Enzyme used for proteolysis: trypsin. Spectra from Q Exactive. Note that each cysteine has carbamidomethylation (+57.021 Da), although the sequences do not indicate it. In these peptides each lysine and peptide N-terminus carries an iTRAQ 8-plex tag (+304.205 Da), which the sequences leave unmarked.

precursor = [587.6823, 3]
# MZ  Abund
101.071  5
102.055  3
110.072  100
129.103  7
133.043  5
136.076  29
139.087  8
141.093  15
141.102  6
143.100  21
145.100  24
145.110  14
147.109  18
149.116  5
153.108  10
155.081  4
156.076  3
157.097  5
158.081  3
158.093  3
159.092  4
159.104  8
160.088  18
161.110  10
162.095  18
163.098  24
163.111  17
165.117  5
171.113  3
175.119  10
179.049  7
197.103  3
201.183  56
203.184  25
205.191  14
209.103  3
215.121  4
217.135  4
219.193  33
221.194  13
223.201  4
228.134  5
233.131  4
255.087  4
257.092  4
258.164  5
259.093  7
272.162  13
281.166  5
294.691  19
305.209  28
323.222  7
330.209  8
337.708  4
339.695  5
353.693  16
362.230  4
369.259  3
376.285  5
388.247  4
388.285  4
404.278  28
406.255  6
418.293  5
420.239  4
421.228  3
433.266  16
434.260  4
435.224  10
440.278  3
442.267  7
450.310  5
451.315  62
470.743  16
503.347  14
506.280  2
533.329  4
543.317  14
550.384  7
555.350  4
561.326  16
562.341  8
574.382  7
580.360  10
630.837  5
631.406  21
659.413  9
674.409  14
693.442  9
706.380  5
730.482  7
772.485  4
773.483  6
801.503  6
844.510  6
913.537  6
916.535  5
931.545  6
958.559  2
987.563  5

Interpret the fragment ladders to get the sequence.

Precursor m/z 587.6823 at 3+ works out to 1760.025 Da neutral mass.

y series read C-terminus first; origin at water plus a proton (19.018):
y1 451.315: +432.297 = K(+304.21)
y2 580.360: +129.045 = E
y3 693.442: +113.082 = L/I
What remains between the final y ion and the whole peptide (MH+)? 1067.59 = unidentified residues

Here is the b series, read from the N-terminus and starting from a proton (1.007):
b1 433.266: +432.259 = Q with the terminal +304.21
b2 561.326: +128.060 = Q
b3 674.409: +113.083 = L/I
b4 773.483: +99.074 = V
b5 844.510: +71.027 = A
b6 931.545: +87.035 = S

Across the two ladders, b 931.545 to the complement of y 693.442: 137.05 = H

So the match is QQLVASHLEK, and its mass works out to 1760.041 Da. Caveat: nothing in these steps tells L from I.

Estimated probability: 99%
Matched peaks:
| m/z | ion |
|---|---|
| 101.071 | Q immonium |
| 102.055 | E immonium |
| 110.072 | H immonium |
| 305.209 | tag ion |
| 433.266 | b1 |
| 451.315 | y1 |
| 533.329 | a2 |
| 543.317 | b2-H2O |
| 561.326 | b2 |
| 562.341 | y2-H2O |
| 580.360 | y2 |
| 674.409 | b3 |
| 693.442 | y3 |
| 773.483 | b4 |
| 844.510 | b5 |
| 913.537 | b6-H2O |
| 931.545 | b6 |